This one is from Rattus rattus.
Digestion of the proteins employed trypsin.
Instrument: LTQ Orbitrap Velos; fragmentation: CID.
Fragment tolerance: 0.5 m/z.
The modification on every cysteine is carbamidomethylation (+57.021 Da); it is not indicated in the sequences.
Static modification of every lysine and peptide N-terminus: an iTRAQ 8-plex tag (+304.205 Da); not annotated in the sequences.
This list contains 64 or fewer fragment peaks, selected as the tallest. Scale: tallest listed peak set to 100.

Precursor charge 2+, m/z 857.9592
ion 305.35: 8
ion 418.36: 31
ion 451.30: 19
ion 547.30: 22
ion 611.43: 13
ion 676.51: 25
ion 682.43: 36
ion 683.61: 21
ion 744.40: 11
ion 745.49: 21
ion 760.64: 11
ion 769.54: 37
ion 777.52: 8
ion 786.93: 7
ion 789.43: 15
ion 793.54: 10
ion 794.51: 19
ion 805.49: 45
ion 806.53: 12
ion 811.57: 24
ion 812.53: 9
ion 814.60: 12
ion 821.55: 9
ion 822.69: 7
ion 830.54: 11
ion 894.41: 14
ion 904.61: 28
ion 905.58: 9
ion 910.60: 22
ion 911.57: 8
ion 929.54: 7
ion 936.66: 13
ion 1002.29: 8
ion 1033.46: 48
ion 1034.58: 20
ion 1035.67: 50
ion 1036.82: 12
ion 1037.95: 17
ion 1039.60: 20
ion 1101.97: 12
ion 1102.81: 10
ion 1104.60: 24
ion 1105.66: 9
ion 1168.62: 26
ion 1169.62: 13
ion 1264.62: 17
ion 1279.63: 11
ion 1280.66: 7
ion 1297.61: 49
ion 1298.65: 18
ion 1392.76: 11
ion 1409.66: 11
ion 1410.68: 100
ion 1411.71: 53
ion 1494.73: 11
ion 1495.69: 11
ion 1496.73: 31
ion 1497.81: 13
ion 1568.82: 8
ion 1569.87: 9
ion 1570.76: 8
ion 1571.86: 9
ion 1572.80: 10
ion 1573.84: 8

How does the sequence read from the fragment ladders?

For precursor m/z 857.9592 and charge 2+: neutral mass 1713.904 Da.

Reading from the C-terminal end, the y series starts at water plus a proton (19.018):
y1 451.30: +432.28 = K(+304.21)
y2 611.43: +160.13 = C(+57.02)
y3 682.43: +71.00 = A
y4 811.57: +129.14 = E
y5 910.60: +99.03 = V
y6 1039.60: +129.00 = E
y7 1168.62: +129.02 = E
y8 1297.61: +128.99 = E
Between the last y ion and the whole peptide (MH+): 417.30 = L/I with the terminal +304.21

Beginning at a proton (1.007), read the b ions from the N-terminus:
b1 418.36: +417.35 = L/I with the terminal +304.21
b2 547.30: +128.94 = E
b3 676.51: +129.21 = E
b4 805.49: +128.98 = E
b5 904.61: +99.12 = V
b6 1033.46: +128.85 = E
b7 1104.60: +71.14 = A
b8 1264.62: +160.02 = C(+57.02)
MH+ minus water minus the last b ion: 432.28 = K(+304.21)

The sequence assigned to this spectrum is IEEEVEACK, and its computed mass is 1713.907 Da. These steps cannot tell L from I.

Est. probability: 0.99
Marked peaks:
mz,ion
418.36,b1
451.30,y1
547.30,b2
611.43,y2
676.51,b3
682.43,y3
683.61,y3 13C
805.49,b4
806.53,b4 13C
811.57,y4
812.53,y4 13C
904.61,b5
905.58,b5 13C
910.60,y5
911.57,y5 13C
1033.46,b6
1034.58,b6 13C
1039.60,y6
1104.60,b7
1105.66,b7 13C
1168.62,y7
1169.62,y7 13C
1264.62,b8
1279.63,y8-H2O
1297.61,y8
1298.65,y8 13C